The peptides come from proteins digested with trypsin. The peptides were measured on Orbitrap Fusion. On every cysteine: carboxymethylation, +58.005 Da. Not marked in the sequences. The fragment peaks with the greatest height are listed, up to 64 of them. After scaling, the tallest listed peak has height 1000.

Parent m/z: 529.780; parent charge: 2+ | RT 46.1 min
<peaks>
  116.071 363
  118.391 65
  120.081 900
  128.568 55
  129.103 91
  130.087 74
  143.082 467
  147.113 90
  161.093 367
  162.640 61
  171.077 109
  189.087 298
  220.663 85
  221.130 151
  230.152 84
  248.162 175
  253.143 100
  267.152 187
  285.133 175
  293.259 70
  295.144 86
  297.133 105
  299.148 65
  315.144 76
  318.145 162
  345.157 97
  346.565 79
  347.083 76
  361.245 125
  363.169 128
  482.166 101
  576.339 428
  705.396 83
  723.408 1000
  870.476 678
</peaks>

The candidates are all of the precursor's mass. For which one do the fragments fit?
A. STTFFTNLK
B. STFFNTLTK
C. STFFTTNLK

The answer is B, STFFNTLTK.

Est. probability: 99%
Ions assigned: 120.081 -> Imm-F, 129.103 -> y1-H2O, 130.087 -> y1-NH3, 147.113 -> y1, 161.093 -> a2, 171.077 -> b2-H2O, 189.087 -> b2, 230.152 -> y2-H2O, 248.162 -> y2, 267.152 -> FF-CO internal, 295.144 -> FF internal, 318.145 -> b3-H2O, 345.157 -> FNT-H2O internal, 361.245 -> y3, 363.169 -> FNT internal, 576.339 -> y5, 705.396 -> y6-H2O, 723.408 -> y6, 870.476 -> y7